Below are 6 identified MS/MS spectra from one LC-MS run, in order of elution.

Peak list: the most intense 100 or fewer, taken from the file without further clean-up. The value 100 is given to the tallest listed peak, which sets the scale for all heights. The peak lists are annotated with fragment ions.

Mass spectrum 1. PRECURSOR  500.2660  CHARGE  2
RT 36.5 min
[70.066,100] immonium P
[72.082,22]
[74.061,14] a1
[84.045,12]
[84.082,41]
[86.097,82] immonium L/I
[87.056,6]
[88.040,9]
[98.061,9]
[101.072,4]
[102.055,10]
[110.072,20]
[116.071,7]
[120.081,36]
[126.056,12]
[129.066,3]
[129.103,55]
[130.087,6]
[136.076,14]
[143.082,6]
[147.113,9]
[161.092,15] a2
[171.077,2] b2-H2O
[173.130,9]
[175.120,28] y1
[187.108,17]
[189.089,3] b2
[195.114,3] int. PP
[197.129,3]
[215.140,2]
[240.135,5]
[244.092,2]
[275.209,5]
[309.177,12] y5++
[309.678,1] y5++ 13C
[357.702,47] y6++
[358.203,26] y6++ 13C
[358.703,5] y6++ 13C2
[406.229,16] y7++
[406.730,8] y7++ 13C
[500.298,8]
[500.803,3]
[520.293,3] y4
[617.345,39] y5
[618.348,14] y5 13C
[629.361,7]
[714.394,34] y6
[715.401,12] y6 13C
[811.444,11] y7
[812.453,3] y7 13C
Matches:
1. TSPPPTMLR [0.99]
Modifications: none

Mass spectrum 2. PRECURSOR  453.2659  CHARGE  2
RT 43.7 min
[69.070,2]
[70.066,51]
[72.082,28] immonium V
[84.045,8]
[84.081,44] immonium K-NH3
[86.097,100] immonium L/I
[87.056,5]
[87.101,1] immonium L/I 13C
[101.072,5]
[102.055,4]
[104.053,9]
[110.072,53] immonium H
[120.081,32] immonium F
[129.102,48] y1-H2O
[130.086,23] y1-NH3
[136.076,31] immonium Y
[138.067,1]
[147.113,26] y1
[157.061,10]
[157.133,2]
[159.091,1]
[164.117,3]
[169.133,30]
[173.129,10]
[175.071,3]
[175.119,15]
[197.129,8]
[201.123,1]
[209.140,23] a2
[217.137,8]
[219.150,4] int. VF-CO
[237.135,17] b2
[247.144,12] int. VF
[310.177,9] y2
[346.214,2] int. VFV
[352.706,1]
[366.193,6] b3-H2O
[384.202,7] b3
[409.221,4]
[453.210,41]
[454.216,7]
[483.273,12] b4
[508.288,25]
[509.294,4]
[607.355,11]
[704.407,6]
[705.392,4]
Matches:
1. HVFVLYK [0.95]
Modifications: none
Probable co-eluting peptide: SDPVVSFR [z=2] - y1 (175.119), y3 (409.221), y4 (508.288), y5 (607.355), y6 (704.407)

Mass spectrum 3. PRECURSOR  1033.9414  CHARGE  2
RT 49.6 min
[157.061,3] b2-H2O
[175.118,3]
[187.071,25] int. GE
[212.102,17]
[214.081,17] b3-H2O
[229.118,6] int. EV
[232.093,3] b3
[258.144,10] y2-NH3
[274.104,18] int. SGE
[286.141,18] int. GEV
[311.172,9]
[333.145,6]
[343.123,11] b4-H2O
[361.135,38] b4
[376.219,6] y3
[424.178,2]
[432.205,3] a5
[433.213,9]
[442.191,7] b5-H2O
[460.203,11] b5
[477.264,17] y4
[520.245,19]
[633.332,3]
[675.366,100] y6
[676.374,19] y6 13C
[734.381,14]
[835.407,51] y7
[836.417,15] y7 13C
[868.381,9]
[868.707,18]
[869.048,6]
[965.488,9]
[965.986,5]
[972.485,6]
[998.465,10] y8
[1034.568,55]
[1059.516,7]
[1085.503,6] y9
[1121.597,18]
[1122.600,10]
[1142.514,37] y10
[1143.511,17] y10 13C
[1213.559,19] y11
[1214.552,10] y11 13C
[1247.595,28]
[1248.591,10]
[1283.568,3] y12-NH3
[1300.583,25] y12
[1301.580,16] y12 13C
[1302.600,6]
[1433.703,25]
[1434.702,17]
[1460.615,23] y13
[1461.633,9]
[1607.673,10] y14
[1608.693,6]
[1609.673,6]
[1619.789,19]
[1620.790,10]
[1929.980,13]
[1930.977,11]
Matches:
1. SSGEVFC[+57.0215]SAGSYC[+57.0215]PTTTQK [0.99]
Modifications: carbamidomethylation on C7 and carbamidomethylation on C13

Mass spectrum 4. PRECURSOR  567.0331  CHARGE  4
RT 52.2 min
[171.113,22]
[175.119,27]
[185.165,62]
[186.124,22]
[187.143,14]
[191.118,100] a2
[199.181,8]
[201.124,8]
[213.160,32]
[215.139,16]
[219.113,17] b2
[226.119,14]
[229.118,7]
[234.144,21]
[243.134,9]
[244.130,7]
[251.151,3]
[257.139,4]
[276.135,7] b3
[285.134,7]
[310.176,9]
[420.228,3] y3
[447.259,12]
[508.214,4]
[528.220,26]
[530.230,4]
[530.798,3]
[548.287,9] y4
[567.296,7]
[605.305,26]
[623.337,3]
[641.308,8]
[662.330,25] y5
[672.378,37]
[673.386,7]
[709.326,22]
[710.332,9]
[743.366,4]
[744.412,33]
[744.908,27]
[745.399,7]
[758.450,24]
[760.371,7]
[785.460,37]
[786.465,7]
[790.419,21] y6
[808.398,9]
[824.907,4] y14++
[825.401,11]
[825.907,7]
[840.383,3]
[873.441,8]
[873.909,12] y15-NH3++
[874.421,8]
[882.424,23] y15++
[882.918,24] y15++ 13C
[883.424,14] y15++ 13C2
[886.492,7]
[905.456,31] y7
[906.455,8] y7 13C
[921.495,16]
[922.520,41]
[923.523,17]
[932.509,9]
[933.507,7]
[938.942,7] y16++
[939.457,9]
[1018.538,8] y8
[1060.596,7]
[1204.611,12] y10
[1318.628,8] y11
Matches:
1. AFGLIDSDKNGEIDKNQC[+57.0215]IK [0.99]
Modifications: carbamidomethylation on C18

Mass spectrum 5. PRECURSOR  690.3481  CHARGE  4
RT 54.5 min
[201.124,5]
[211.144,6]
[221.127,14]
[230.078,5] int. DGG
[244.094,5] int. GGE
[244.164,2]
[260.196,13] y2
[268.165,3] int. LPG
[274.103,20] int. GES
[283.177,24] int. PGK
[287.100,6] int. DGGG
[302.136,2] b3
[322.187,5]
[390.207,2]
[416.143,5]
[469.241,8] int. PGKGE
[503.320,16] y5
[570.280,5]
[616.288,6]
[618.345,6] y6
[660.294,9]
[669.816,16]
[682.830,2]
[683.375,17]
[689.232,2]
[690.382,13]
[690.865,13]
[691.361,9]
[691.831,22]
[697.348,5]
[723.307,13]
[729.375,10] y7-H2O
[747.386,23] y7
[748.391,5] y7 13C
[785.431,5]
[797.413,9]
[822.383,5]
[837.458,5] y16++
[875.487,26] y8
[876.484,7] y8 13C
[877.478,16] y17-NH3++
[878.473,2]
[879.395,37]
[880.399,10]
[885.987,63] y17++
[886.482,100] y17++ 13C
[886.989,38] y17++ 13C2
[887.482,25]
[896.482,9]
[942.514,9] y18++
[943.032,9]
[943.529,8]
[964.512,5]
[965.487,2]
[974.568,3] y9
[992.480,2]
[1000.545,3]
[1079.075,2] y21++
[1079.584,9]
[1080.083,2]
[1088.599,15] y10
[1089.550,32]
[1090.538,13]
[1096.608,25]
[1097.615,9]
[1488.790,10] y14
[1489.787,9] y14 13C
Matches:
1. SVDGGGESADLPGKGETINVKEDGSVLK [0.90]
Modifications: none
Taxon: Arabidopsis thaliana

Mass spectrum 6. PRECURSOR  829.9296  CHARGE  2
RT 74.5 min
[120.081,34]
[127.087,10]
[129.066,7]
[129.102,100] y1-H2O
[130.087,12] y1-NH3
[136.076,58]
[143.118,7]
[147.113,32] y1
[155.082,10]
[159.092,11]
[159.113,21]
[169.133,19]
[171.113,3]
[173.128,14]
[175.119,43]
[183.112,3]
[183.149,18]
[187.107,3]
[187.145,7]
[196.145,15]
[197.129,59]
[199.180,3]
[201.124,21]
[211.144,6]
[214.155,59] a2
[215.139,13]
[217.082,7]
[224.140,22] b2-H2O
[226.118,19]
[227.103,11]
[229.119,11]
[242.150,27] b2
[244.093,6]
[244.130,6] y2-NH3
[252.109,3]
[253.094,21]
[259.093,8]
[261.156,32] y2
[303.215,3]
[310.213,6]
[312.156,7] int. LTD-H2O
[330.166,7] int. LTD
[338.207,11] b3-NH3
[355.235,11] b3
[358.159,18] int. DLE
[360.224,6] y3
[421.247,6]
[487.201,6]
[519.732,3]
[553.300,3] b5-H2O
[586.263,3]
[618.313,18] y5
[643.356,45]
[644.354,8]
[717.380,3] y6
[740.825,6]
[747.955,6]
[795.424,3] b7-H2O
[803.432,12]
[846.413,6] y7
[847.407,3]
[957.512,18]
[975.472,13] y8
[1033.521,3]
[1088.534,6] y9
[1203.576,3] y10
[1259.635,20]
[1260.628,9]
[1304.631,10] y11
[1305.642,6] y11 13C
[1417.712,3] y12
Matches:
1. QLLTDLEEVEEVNK [0.99]
Modifications: none

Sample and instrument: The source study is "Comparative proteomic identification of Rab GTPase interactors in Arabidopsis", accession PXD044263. Derived from Arabidopsis thaliana. The sample: strain: Col-0; material: roots; treatment: naphthyl acetic acid; dose: 5 µM; time: 3 days after treatment (17 days growth); medium: 0.3x Murashige and Skoog, 1% sucrose, liquid; extract: anti-GFP co-immunoprecipitation of crosslinked microsomes. Proteolytic enzyme: trypsin. Mass spectrometer used: Q Exactive.